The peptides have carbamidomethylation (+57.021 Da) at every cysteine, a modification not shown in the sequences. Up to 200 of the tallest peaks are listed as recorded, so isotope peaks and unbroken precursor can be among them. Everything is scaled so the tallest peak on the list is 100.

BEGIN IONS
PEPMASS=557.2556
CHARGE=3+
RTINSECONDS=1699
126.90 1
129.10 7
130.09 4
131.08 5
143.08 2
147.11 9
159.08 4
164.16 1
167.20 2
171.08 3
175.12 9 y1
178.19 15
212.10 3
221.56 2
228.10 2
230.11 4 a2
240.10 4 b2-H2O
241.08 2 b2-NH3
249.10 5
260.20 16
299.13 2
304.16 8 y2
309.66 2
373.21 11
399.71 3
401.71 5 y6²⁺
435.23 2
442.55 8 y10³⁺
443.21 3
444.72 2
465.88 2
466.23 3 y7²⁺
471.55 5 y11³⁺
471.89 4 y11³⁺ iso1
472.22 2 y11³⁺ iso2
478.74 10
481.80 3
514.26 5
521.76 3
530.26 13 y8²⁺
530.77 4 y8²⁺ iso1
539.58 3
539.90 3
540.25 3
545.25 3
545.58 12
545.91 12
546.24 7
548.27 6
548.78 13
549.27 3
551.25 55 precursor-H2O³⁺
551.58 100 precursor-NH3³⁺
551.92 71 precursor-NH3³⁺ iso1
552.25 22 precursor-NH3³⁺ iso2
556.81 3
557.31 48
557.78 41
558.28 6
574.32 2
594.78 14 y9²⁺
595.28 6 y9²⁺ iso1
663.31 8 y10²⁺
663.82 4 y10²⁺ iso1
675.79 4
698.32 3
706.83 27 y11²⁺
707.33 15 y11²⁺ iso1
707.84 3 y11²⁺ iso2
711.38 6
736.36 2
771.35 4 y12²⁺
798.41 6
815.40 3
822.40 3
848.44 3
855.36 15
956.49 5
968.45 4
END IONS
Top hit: QESHEQEVNREER
Confidence in the match: secure
Close rivals: -
Mods: none
Formula: C65H104N24O28
Calculated mass: 1668.7452 Da
Precursor error: -0.1 ppm
Share of listed intensity explained: 53%
Protein match: Apolipoprotein B receptor (APOBR, Q0VD83)
Organism: Homo sapiens
Observed mass: 1668.745 Da

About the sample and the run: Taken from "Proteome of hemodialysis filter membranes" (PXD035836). The material is from Homo sapiens. Experimental condition: material: hemodialysis membrane eluate; clinical group: end stage renal disease; treatment: hemodialysis; extract: chaotropic buffer elution; method: Orbitrap Fusion Lumos. Proteolytic enzyme: trypsin. Acquired with HCD fragmentation.